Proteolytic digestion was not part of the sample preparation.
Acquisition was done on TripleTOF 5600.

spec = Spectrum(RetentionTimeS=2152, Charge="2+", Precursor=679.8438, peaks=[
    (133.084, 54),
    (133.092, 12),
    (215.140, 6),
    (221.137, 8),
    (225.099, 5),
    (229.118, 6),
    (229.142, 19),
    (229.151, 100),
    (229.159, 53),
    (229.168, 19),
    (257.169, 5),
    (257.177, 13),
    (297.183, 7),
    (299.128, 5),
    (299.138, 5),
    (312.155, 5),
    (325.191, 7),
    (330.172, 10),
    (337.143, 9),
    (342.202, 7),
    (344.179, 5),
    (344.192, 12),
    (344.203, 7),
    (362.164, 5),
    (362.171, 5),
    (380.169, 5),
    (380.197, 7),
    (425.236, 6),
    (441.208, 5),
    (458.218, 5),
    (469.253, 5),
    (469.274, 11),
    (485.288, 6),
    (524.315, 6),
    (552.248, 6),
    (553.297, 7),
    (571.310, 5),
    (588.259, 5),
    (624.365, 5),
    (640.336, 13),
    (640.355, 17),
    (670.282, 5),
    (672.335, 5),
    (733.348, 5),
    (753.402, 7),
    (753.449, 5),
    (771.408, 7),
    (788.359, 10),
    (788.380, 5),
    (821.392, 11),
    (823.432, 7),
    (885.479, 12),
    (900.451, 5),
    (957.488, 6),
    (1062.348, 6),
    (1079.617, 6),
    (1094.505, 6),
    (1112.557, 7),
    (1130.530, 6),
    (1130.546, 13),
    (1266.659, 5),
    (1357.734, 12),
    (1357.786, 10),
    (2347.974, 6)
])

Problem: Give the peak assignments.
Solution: 229.151 (y2 +PL) | 344.179 (y3 +D) | 588.259 (y5 +ED) | 788.359 (y7 +SI) | 1130.546 (y10 +ITQ) | 229.118 (b2 +LD) | 342.202 (b3 +I) | 571.310 (b5 +TQ) | 771.408 (b7 +SI) | 900.451 (b8 +E) | 1130.530 (b10 +DD) | 441.208 (y4-H2O) | 1112.557 (y10-H2O) | 425.236 (b4-H2O) | 553.297 (b5-H2O) | 640.336 (b6-H2O) | 753.402 (b7-H2O) | 458.218 (internal-DITQ)

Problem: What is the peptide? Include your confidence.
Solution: LDITQSIEDDPL
Estimated probability: 0.99
Also possible: n/a